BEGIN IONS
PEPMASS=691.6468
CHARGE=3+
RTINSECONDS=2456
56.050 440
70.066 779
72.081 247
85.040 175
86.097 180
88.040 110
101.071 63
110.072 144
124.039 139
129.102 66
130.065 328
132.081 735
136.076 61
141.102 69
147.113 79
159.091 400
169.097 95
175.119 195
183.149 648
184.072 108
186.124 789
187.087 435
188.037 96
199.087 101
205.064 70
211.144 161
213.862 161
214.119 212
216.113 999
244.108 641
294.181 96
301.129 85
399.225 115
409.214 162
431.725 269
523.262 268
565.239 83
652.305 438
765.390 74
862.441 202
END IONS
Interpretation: GWGGPTHDQAGM[Oxidation]PIENSFR - 90%
Elemental formula: C89H129N27O29S; Monoisotopic mass: 2071.9170 Da; Mass error: +0.7 ppm; Explained intensity: 54%; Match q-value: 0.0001; Species: Fructobacillus tropaeoli; Measured neutral mass: 2071.919 Da; Residues whose order the peaks leave open: G1-W2, G4-M12, N16-F18
Peak identities: 175.119 is y1; 523.262 is y4; 652.305 is y5; 765.390 is y6; 862.441 is y7; 431.725 is y7^2+; 244.108 is b2; 301.129 is b3; 216.113 is a2; 183.149 is internal PI-CO; 205.064 is internal GM[Oxidation]; 211.144 is internal PI; 70.066 is imm(P); 86.097 is imm(L/I); 88.040 is imm(D); 101.071 is imm(Q); 110.072 is imm(H); 159.091 is imm(W)

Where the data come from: Sampled organism(s): Fructobacillus tropaeoli. The digest was prepared with trypsin. Which instrument and fragmentation? Q Exactive HF and HCD.